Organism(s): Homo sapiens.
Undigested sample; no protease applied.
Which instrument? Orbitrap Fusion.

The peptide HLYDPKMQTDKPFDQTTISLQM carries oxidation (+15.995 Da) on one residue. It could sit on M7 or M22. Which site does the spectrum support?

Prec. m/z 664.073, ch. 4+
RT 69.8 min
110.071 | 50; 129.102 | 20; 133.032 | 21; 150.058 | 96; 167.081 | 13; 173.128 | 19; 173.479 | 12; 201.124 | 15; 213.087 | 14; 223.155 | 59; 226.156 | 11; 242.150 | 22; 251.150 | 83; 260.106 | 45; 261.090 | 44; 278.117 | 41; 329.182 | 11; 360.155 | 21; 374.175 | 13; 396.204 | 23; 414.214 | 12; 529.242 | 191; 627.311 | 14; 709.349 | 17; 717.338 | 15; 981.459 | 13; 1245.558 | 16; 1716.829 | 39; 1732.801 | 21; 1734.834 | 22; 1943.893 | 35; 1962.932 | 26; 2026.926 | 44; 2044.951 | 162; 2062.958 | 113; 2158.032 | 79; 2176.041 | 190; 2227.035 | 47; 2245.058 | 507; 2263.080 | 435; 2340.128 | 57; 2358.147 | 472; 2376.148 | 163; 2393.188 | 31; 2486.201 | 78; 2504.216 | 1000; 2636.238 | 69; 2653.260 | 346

Answer: M7 (HLYDPKM[Oxidation]QTDKPFDQTTISLQM). Ion(s) b18 at 2176.041, b19 at 2263.080 and b21 at 2504.216: match for M7, no match for M22.

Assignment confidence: 0.99
Explained peaks: y1 150.058, y2 278.117, b2 251.150, b3 414.214, b4 529.242, b10 1245.558, b14 1732.801, b16^2 981.459, b17 2062.958, b18 2176.041, b19 2263.080, b20 2376.148, b21 2504.216, y2-18 260.106, y2-17 261.090, y3-17 374.175, y15-18 1734.834, b3-18 396.204, b16-18 1943.893, b17-18 2044.951, b18-18 2158.032, b19-18 2245.058, b20-18 2358.147, b21-18 2486.201, a2 223.155, parent 2653.260, int IS-28 173.128, int IS 201.124, int DP 213.087, int PK 226.156, int LQ 242.150, int SLQ 329.182, int PFD 360.155, imm(H) 110.071